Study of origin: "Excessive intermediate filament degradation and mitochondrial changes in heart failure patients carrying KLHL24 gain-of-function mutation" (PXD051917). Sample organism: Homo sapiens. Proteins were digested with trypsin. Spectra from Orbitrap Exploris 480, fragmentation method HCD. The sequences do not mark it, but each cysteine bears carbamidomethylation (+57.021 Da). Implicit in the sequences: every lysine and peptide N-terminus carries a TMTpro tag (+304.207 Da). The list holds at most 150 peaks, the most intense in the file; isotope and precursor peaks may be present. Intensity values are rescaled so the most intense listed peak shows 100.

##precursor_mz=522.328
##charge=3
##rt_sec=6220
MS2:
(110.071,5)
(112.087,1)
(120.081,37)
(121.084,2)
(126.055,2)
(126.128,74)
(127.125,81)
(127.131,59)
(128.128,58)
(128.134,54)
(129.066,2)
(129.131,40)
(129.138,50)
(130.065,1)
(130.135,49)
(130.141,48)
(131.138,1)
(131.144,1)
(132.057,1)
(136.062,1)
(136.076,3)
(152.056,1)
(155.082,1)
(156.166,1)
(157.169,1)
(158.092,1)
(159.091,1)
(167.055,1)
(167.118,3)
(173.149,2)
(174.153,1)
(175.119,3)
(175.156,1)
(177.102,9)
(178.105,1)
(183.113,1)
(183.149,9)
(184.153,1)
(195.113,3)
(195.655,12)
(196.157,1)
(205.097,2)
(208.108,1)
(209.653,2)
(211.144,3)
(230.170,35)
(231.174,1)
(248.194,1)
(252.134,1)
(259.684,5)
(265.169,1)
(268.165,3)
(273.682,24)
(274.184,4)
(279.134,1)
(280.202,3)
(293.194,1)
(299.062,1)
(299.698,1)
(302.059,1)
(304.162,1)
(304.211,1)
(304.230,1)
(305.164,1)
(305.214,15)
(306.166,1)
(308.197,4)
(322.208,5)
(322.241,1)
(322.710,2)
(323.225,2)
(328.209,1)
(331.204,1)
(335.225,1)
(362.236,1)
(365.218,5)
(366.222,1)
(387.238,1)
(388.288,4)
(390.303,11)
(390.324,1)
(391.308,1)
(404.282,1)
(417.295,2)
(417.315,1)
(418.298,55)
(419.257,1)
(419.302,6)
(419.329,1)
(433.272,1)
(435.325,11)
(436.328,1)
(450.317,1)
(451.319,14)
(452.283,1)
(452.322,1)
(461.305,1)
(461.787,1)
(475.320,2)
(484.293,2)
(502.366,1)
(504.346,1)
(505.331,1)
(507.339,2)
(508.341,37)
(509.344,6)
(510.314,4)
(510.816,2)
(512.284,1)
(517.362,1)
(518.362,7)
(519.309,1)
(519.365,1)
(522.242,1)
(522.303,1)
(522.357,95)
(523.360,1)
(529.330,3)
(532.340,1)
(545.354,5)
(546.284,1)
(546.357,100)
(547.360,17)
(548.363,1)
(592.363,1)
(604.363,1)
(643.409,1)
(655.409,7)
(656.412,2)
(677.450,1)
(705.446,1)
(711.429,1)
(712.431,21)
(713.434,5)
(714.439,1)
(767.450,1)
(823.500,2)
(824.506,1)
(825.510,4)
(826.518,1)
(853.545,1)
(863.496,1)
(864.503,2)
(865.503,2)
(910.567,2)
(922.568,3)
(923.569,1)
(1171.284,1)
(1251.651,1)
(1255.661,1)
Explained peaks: [(451.319, "y1 +K"), (508.341, "y2 +G"), (655.409, "y3 +F"), (328.209, "y3^2+"), (712.431, "y4 +G"), (825.510, "y5 +L"), (922.568, "y6 +P"), (461.787, "y6^2+"), (308.197, "y6^3+"), (510.314, "y7^2+ +P"), (418.298, "b1 +I"), (546.357, "b2 +Q"), (643.409, "b3 +P"), (853.545, "b5 +PL"), (910.567, "b6 +G"), (529.330, "b2-NH3"), (390.303, "a1"), (518.362, "a2"), (167.118, "int PP-CO"), (177.102, "int GF-CO"), (183.149, "int PL-CO"), (195.113, "int PP"), (205.097, "int GF"), (211.144, "int PL"), (268.165, "int PLG"), (365.218, "int PPLG"), (512.284, "int PPLGF"), (120.081, "Imm-F"), (305.214, "whole tag"), (126.128, "tag reporter"), (127.125, "tag reporter"), (127.131, "tag reporter"), (128.128, "tag reporter"), (128.134, "tag reporter"), (129.131, "tag reporter"), (129.138, "tag reporter"), (130.135, "tag reporter"), (130.141, "tag reporter"), (131.138, "tag reporter"), (131.144, "tag reporter"), (121.084, "Imm-F M+1"), (178.105, "int GF-CO M+1"), (184.153, "int PL-CO M+1"), (366.222, "int PPLG M+1"), (391.308, "a1 M+1"), (419.302, "b1 M+1"), (452.322, "y1 M+1"), (509.344, "y2 M+1"), (510.816, "y7^2+ M+1"), (519.365, "a2 M+1"), (547.360, "b2 M+1"), (548.363, "b2 M+2"), (656.412, "y3 M+1"), (713.434, "y4 M+1"), (714.439, "y4 M+2"), (826.518, "y5 M+1"), (923.569, "y6 M+1")]
Call: IQPPLGFGK
Chance of being right: 99%
Modified residues: only the fixed ones | Formula: C62[13C]14H123N13[15N]4O17 | Calculated monoisotopic mass: 1563.9634 Da | Explained intensity: 76% | Bonds covered: 8 of 8 | Stretches of unproven order: none